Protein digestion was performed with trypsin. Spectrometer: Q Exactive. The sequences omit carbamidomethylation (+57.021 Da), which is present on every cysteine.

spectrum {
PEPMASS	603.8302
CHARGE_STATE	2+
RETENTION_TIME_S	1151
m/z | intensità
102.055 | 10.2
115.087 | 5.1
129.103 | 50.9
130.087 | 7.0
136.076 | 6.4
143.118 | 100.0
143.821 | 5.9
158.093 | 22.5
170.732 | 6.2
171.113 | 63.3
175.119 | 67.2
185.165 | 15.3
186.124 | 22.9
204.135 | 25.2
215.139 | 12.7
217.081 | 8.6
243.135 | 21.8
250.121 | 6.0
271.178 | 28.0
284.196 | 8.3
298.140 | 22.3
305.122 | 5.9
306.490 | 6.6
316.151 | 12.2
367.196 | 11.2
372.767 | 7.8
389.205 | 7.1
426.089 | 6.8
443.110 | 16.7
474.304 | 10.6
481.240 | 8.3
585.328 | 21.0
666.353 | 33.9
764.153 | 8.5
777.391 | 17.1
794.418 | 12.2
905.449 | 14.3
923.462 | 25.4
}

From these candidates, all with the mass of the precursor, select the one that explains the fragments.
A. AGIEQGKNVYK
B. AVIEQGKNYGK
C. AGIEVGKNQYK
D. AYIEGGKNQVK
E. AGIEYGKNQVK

B
For the b and y ions, the match counts are 0 for A, 8 for B, 0 for C, 1 for D and 1 for E.

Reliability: 0.99
Fragment ions:
102.055	immonium E
129.103	y1-H2O
130.087	y1-NH3
136.076	immonium Y
143.118	a2
171.113	b2
186.124	y2-H2O
204.135	y2
215.139	int. IE-CO
243.135	int. IE
284.196	b3
367.196	y3
389.205	y7-NH3++
481.240	y4
666.353	y6
777.391	y7-NH3
794.418	y7
905.449	y8-H2O
923.462	y8